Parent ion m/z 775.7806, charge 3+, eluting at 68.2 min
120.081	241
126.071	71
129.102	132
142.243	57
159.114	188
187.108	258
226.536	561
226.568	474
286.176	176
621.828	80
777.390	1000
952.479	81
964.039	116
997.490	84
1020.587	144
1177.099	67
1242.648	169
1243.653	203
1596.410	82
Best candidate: SVVLGIVSSKLPALEDKDEVVK
Confidence in the match: possible
Could also be: none close
Observed mass: 2324.320 Da
Ions assigned: 187.108 (b2) | 1243.653 (y11 13C) | 159.114 (a2) | 286.176 (b3) | 1242.648 (y11) | 1020.587 (y19^2) | 129.102 (y1-18) | 964.039 (y18^2) | 621.828 (y11^2)

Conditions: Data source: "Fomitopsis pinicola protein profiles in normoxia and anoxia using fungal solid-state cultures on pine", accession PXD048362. Sample organism: Fomitopsis pinicola. Proteolysis was carried out with trypsin. Instrument of acquisition: Orbitrap Exploris 480.